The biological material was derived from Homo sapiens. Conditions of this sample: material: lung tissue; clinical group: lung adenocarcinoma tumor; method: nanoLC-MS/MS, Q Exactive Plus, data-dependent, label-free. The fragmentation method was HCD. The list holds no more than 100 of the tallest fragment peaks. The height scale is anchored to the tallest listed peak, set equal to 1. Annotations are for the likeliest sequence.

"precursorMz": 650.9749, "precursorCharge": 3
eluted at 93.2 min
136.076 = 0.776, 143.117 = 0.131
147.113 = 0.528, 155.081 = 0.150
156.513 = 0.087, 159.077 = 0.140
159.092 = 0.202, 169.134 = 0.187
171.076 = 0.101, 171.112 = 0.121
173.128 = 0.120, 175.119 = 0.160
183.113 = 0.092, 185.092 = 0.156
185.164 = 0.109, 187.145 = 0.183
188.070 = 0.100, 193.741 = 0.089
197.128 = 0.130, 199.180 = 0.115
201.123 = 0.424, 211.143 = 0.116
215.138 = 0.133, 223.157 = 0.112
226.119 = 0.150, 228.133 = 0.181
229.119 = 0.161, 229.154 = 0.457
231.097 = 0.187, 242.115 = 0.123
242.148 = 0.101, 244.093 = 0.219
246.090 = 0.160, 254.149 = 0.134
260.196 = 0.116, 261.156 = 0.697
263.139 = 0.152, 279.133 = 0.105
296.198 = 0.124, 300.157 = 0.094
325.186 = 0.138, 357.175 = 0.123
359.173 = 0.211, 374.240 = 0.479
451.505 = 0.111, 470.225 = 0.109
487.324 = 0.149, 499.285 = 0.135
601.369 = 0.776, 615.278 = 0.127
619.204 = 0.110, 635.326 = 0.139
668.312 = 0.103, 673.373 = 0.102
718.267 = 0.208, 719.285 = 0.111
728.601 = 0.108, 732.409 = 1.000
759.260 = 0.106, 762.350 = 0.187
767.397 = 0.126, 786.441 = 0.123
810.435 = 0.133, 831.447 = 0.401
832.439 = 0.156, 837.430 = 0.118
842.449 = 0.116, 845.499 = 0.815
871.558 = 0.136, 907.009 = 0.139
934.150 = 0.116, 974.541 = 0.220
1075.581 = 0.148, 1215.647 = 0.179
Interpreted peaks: y1 (147.113); b3 (244.093); y2 (261.156); internal-LMN (359.173); y3 (374.240); y4 (487.324); y5 (601.369); b6 (619.204); b7 (718.267); y6 (732.409); y7 (845.499); y8 (974.541); y9 (1075.581); y11-H2O (1215.647)
Possible identities: {"AGDDMEVSATELMNILNK": "secure"}
Modifications: none
Chemical formula: C80H135N21O31S2
Precursor error: -2.3 ppm
Intensity explained: 38%
Bonds covered: 12 of 17
Residues the ladder does not order: A1-D3, D4-E6, S8-A9